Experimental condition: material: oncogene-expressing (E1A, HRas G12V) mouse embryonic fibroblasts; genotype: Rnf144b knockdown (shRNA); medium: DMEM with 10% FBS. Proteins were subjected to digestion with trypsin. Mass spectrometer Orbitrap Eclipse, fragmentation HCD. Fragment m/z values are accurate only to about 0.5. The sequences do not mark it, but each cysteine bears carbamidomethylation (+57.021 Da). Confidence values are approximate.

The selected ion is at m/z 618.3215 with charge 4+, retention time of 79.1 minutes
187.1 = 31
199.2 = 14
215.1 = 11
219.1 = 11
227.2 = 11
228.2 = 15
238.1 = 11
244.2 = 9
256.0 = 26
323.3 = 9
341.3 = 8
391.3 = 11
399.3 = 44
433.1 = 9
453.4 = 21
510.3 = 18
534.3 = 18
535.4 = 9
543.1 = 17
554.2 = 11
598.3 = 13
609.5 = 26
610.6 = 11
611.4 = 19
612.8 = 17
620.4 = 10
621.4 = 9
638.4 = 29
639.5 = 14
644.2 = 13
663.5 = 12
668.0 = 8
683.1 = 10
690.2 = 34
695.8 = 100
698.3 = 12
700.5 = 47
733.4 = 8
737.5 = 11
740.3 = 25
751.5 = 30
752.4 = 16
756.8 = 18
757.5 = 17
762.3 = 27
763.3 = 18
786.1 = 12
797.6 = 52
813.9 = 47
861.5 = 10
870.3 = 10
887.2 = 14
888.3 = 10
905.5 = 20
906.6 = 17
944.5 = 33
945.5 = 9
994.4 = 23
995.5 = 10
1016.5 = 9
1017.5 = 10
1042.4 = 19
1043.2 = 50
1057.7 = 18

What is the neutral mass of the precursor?
First m/z − 1.00728, then × 4: 2469.257 Da.

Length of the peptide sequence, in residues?
Its length is 21 residues.

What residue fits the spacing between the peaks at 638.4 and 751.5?
The two peaks differ by 113.1; this matches leucine or isoleucine (L/I), residue mass 113.1.

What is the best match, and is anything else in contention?
ATTLPTDFHYETDNLIQLHLK
Certainty: confident

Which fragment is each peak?
399.3 is y10^3; 510.3 is y4; 620.4 is y5-H2O; 638.4 is y5; 639.5 is y5 13C; 695.8 is y17^3; 700.5 is b7; 733.4 is y6-H2O or y18^3; 751.5 is y6; 752.4 is y6 13C; 994.4 is y16^2; 1042.4 is y17^2

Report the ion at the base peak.
m/z 695.8 is y17^3: the last 17 residues (PTDFHYETDNLIQLHLK), charge 3+.

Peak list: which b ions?
b7.

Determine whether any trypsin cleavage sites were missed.
No site was missed.

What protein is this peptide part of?
Condensin complex subunit 2 (Ncaph, Q8C156), residues 498 to 518.